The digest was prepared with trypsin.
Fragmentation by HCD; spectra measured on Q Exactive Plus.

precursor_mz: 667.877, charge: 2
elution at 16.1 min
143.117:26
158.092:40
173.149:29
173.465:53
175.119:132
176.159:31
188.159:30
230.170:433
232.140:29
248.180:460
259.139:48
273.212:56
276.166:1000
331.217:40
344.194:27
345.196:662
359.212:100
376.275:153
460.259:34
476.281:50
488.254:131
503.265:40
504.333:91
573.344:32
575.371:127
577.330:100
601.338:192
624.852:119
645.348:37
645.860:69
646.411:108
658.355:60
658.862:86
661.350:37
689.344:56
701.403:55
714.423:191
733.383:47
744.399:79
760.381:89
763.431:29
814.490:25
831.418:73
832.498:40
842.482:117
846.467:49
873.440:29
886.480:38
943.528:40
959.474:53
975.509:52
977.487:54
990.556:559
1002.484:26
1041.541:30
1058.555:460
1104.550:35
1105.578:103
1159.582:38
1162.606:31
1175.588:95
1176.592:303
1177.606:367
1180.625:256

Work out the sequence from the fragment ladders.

Since the precursor at m/z 667.877 has charge 2+, its neutral mass is 1333.739 Da.

y ions read from the C-terminal end; the starting point is water plus a proton (19.018):
y1 376.275: +357.257 = K(+229.16)
y2 504.333: +128.058 = Q
y3 575.371: +71.038 = A
y4 646.411: +71.040 = A
y 990.556: +344.145 = residues not identified by this step
Intact peptide (MH+) less the final y ion: 344.19 = maybe D, after taking off the terminal +229.16

Starting from a proton (1.007), the b series reads from the N-terminus:
b1 345.196: +344.189 = maybe D, after taking off the terminal +229.16
b3 503.265: +158.069 = a gap that could be A + S, or G + T
b4 689.344: +186.079 = W
b5 760.381: +71.037 = A
b6 831.418: +71.037 = A
b7 959.474: +128.056 = Q
From the last b ion to the whole peptide (MH+, less water): 357.26 = K(+229.16)

That gives (344.189 Da)(158.069 Da)WAAQK[TMT6plex]; these steps do not settle the rest.

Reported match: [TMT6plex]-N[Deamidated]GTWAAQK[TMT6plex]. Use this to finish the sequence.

[TMT6plex]-N[Deamidated] weighs 344.190, for the gap of 344.189.
GT weighs 158.069, for the gap of 158.069.
The peptide's calculated mass is 1333.740 Da.

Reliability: almost certain
Fragment assignments: 230.170 -> cleaved tag | 345.196 -> b1 | 376.275 -> y1 | 503.265 -> b3 | 504.333 -> y2 | 575.371 -> y3 | 646.411 -> y4 | 661.350 -> a4 | 689.344 -> b4 | 760.381 -> b5 | 831.418 -> b6 | 959.474 -> b7 | 990.556 -> y7